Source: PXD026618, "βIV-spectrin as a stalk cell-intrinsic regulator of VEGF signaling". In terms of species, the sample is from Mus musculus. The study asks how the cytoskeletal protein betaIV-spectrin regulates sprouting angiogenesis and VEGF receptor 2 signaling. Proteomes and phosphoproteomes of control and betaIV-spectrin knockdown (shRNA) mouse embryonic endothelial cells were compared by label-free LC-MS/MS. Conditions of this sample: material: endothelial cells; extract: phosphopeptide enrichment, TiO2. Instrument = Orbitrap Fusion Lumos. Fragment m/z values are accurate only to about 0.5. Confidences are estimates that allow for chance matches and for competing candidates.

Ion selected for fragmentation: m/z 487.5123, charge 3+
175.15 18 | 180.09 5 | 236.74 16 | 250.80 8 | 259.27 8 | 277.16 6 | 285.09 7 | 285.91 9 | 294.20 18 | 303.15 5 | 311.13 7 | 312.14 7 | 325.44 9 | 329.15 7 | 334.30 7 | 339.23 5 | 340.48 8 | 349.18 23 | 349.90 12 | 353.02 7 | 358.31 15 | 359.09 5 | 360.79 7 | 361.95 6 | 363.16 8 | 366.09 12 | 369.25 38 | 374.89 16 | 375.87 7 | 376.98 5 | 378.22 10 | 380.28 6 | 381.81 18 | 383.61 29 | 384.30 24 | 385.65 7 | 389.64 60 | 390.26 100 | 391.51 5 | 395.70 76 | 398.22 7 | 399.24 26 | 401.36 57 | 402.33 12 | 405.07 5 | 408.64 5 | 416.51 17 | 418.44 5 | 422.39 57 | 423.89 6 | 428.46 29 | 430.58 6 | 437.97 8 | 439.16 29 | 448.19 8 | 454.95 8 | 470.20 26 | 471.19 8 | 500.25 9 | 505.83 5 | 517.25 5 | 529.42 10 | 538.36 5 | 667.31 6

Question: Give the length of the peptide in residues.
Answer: Number of residues: 10.

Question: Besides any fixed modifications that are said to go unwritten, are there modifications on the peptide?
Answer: Yes, list phosphorylation on S3, phosphorylation on S5 and phosphorylation on S7.

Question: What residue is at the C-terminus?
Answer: Arginine, written R.

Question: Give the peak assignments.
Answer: 175.15 (y1), 250.80 (b4-H3PO4++), 294.20 (b2), 363.16 (b3-H3PO4), 390.26 (y8+++), 398.22 (b6-H3PO4++), 401.36 (y3), 402.33 (y3 isotope), 454.95 (prec-H3PO4+++), 470.20 (y4-H3PO4), 471.19 (y4-H3PO4 isotope), 500.25 (b4-H3PO4), 667.31 (b5-H3PO4)

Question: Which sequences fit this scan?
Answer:
1. HRS[+79.9663]HS[+79.9663]KS[+79.9663]PER (confidence 99%)

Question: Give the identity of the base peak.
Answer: mz=390.26; ion=y8+++; description=the last 8 residues (SHSKSPER), charge 3+

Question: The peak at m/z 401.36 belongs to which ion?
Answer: Peak m/z 401.36 -> y3: the last 3 residues (PER), charge 1+.